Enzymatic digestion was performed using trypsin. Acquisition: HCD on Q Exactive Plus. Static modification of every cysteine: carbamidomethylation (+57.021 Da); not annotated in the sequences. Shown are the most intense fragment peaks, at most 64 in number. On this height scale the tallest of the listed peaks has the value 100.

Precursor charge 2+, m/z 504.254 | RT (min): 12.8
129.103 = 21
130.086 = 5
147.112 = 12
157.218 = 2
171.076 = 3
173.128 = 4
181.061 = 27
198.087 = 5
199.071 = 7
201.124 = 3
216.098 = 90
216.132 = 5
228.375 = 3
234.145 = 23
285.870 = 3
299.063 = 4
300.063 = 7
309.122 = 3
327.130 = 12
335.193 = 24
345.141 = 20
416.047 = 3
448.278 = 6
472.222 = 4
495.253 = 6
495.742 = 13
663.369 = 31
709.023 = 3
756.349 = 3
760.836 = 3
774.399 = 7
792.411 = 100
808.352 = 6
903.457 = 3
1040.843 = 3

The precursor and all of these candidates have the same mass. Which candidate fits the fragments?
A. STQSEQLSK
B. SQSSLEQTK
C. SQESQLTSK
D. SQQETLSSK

C fits best. How many b and y ions match? 2 for A, 3 for B, 8 for C and 4 for D.

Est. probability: 99%
What each peak is: 147.112 (y1), 234.145 (y2), 335.193 (y3), 448.278 (y4), 663.369 (y6), 792.411 (y7), 216.098 (b2), 345.141 (b3), 129.103 (y1-H2O), 130.086 (y1-NH3), 216.132 (y2-H2O), 774.399 (y7-H2O), 198.087 (b2-H2O), 199.071 (b2-NH3), 327.130 (b3-H2O), 756.349 (b7-H2O), 495.253 (parent-H2O^2), 495.742 (parent-NH3^2)